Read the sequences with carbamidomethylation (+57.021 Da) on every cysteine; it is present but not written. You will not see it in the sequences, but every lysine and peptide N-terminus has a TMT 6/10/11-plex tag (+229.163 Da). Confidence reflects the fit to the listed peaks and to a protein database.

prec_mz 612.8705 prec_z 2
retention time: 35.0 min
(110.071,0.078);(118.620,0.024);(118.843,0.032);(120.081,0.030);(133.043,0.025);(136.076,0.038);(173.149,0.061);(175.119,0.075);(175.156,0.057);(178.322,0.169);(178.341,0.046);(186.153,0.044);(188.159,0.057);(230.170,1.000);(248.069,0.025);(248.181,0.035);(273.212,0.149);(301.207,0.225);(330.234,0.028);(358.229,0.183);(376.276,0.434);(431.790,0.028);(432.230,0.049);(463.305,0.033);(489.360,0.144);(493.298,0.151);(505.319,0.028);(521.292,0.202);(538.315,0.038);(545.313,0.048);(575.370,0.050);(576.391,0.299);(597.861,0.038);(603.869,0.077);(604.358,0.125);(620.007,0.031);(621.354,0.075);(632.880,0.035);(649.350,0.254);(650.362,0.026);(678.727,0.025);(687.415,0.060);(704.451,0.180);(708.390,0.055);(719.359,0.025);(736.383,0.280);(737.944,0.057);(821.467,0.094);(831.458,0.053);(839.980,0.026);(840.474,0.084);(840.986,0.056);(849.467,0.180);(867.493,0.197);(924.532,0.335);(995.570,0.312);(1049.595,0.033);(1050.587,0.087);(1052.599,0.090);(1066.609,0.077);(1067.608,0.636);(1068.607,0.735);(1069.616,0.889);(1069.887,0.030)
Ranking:
1) AGYQSLK	99%
Formula: C50[13C]8H95N11[15N]2O15 | Share of listed intensity explained: 50% | Bond coverage: 6 of 6 | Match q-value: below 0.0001 | Protein match: Poly [ADP-ribose] polymerase 2 (PARP2, Q9UGN5) | Location: 277-283 | Neutral mass: 1223.726 Da | Residues whose order the peaks leave open: none
Labelled peaks: 136.076 is immonium Y, 230.170 is whole tag, 273.212 is a1, 301.207 is b1, 330.234 is a2, 358.229 is b2, 376.276 is y1, 489.360 is y2, 493.298 is a3, 521.292 is b3, 576.391 is y3, 603.869 is p-H2O++, 604.358 is p-NH3++, 621.354 is a4, 649.350 is b4, 704.451 is y4, 708.390 is a5, 719.359 is b5-NH3, 736.383 is b5, 821.467 is a6, 831.458 is b6-H2O, 849.467 is b6, 924.532 is y6

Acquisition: Organism of origin: Homo sapiens. Recorded for this sample: material: cultured cells. Proteins were subjected to digestion with trypsin. Spectra from Orbitrap Fusion Lumos, fragmentation method HCD.